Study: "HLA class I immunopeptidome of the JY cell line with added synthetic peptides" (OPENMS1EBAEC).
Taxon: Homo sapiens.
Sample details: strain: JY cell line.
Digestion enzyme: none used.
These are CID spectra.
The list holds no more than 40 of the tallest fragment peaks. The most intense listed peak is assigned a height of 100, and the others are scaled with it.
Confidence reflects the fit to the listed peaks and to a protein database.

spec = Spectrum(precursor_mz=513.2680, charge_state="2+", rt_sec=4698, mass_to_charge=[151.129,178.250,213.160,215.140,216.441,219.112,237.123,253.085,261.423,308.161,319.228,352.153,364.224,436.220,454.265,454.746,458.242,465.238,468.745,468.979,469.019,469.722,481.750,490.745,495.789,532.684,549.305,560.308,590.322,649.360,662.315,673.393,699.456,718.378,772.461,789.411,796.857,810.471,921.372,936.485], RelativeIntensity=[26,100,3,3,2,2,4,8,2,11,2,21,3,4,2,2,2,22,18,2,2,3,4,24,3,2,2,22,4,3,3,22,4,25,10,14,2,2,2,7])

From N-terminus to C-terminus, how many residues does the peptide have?
A total of 9 residues.

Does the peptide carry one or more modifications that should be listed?
None.

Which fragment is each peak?
219.112 -> y2-H2O; 237.123 -> y2; 308.161 -> y3; 436.220 -> y4; 549.305 -> y5; 590.322 -> b5; 718.378 -> b6; 789.411 -> b7; 936.485 -> b8

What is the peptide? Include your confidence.
FLSELQAFA [0.99]

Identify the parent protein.
Interferon regulatory factor 4 (IRF4, Q15306), residues 364 to 372.

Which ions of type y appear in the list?
y2, y3, y4 and y5.

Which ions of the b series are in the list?
b5, b6, b7 and b8.